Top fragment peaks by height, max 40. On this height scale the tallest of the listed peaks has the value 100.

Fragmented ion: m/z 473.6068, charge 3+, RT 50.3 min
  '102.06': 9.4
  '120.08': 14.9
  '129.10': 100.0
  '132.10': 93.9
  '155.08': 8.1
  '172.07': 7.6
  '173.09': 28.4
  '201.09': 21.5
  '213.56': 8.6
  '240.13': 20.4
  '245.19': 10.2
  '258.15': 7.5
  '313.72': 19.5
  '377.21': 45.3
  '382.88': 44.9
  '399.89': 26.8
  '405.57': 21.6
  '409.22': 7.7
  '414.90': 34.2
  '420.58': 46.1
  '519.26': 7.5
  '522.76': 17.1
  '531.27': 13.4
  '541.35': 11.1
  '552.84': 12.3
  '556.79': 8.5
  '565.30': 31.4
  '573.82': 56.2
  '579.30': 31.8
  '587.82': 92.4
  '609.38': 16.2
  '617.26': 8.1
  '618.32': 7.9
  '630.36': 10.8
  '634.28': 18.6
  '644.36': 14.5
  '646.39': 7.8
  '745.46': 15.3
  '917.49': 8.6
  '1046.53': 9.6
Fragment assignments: y1 (132.10); y2 (245.19); b2 (258.15); b4 (519.26); b5 (634.28); b9++ (531.27); b10++ (587.82); b11++ (644.36); b2-H2O (240.13); b5-NH3 (617.26); b9-NH3++ (522.76); b10-NH3++ (579.30); imm E (102.06); imm F (120.08)
Peptide candidates:
#1 KENFDKKGNIIL (firm)
Mass error: +4.0 ppm | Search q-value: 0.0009 | Precursor neutral mass: 1417.799 Da

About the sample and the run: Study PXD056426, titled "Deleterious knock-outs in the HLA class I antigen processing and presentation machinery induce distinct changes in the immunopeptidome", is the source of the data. The analysed material came from Homo sapiens. The experiment did not involve protease digestion of the sample. Run on Q Exactive HF, fragmented with HCD.